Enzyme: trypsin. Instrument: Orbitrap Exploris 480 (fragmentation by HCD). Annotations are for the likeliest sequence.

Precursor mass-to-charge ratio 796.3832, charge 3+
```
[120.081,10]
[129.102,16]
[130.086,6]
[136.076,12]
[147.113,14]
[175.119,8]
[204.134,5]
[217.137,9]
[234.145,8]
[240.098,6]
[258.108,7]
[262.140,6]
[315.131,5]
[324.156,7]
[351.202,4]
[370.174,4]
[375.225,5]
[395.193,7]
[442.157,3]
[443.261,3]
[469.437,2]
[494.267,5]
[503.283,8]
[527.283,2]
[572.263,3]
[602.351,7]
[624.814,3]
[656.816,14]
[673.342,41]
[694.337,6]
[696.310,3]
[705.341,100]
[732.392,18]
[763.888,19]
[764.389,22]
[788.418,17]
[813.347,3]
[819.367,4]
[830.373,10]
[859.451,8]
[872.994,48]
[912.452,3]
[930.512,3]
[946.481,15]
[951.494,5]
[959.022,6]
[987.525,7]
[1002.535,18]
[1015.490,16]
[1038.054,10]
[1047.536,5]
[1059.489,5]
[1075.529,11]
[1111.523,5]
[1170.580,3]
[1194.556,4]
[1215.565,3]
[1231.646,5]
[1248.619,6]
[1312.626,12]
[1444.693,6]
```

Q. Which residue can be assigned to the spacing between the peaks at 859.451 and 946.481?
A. Peak-to-peak difference 87.030; matches serine (S), residue mass 87.032.

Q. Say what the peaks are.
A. 147.113 y(1) +K, 262.140 y(2) +D, 375.225 y(3) +L, 503.283 y(5) +GA, 602.351 y(6) +V, 788.418 y(8) +GE, 859.451 y(9) +A, 946.481 y(10) +S, 1075.529 y(11) +E, 694.337 y(14)++ +PSQ, 1444.693 y(15) +G, 830.373 b(8), 1312.626 b(13), 129.102 y(1)-H2O, 130.086 y(1)-NH3, 912.452 y(19)-H2O++, 813.347 b(8)-NH3, 217.137 a(2), 240.098 int(AGE-H2O), 258.108 int(AGE), 370.174 int(GPSQ)

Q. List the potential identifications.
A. MLGEDGQVIGPSQESAGEVGALDK (0.99)

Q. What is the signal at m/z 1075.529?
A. m/z 1075.529 represents y(11), namely the last 11 residues (ESAGEVGALDK), charge 1+.